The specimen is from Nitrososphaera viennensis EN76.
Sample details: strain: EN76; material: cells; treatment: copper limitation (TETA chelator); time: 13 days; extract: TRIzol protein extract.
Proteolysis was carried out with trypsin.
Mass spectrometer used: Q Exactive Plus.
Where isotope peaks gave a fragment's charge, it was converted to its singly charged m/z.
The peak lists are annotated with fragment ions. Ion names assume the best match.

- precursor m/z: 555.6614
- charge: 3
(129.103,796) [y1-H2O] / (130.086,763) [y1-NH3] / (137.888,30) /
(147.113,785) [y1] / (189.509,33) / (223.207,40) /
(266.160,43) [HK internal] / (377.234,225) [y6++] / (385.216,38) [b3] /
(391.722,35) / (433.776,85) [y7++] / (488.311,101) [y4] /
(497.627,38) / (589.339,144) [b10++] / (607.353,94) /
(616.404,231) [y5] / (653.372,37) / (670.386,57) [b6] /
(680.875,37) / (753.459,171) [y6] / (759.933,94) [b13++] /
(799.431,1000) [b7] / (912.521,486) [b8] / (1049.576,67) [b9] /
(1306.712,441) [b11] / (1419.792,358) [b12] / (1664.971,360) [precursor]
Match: LDRLATEIHKELVK 99%
Mods: none
Calculated mass: 1663.9621 Da
Precursor error: +0.2 ppm
Bonds covered: 9 of 13
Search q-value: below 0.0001
Taxon: Nitrososphaera viennensis
Observed mass: 1663.962 Da
Stretches of unproven order: L1-R3, L4-T6